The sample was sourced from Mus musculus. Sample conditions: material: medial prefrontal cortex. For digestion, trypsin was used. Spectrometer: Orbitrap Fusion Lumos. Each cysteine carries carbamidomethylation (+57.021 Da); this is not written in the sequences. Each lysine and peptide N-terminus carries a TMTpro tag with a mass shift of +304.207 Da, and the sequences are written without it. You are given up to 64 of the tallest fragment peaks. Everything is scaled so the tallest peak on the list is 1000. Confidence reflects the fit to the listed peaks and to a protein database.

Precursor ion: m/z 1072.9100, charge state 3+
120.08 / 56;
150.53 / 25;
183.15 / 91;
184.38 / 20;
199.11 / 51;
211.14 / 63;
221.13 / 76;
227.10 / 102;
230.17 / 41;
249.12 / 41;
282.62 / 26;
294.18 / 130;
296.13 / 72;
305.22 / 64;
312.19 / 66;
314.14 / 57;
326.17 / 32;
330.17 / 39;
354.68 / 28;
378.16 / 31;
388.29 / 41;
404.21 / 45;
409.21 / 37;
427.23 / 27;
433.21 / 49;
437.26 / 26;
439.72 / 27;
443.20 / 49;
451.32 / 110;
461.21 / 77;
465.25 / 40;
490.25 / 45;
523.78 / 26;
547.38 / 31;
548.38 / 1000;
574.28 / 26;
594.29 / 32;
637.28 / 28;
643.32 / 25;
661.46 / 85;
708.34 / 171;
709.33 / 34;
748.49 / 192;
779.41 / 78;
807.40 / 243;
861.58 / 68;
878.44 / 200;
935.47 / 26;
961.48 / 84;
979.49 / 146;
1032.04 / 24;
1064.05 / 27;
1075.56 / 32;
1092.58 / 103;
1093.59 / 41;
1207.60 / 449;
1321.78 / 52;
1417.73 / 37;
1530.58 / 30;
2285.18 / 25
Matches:
#1 CENVATLDPITFETPESFISLPK, secure
Modified residues: only the fixed ones | Molecular formula: C133[13C]14H232N28[15N]4O45S | Theoretical neutral mass: 3215.6921 Da | Matched intensity: 82% | Bond coverage: 15 of 22 | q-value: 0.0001 | Protein's organism: Mus musculus | Residues whose order the peaks leave open: P9-I10, T11-T14, P15-F18
Fragment matches:
120.08 / 56 (immonium F);
150.53 / 25 (unknown);
183.15 / 91 (int(PI-CO));
184.38 / 20 (unknown);
199.11 / 51 (unknown);
211.14 / 63 (int(PI));
221.13 / 76 (int(TF-CO));
227.10 / 102 (int(PE));
230.17 / 41 (unknown);
249.12 / 41 (int(TF));
282.62 / 26 (unknown);
294.18 / 130 (int(PIT-H2O));
296.13 / 72 (int(PES-H2O));
305.22 / 64 (cleaved tag);
312.19 / 66 (int(PIT));
314.14 / 57 (int(PES));
326.17 / 32 (int(LDP));
330.17 / 39 (int(TLD));
354.68 / 28 (unknown);
378.16 / 31 (int(TFE));
388.29 / 41 (unknown);
404.21 / 45 (unknown);
409.21 / 37 (unknown);
427.23 / 27 (unknown);
433.21 / 49 (unknown);
437.26 / 26 (unknown);
439.72 / 27 (unknown);
443.20 / 49 (unknown);
451.32 / 110 (y1);
461.21 / 77 (int(PESF));
465.25 / 40 (b1);
490.25 / 45 (unknown);
523.78 / 26 (unknown);
547.38 / 31 (unknown);
548.38 / 1000 (y2);
574.28 / 26 (unknown);
594.29 / 32 (b2);
637.28 / 28 (unknown);
643.32 / 25 (unknown);
661.46 / 85 (y3);
708.34 / 171 (b3);
709.33 / 34 (unknown);
748.49 / 192 (y4);
779.41 / 78 (a4);
807.40 / 243 (b4);
861.58 / 68 (y5);
878.44 / 200 (b5);
935.47 / 26 (unknown);
961.48 / 84 (b6-H2O);
979.49 / 146 (b6);
1032.04 / 24 (unknown);
1064.05 / 27 (unknown);
1075.56 / 32 (unknown);
1092.58 / 103 (b7);
1093.59 / 41 (unknown);
1207.60 / 449 (b8);
1321.78 / 52 (y9);
1417.73 / 37 (b10);
1530.58 / 30 (unknown);
2285.18 / 25 (unknown)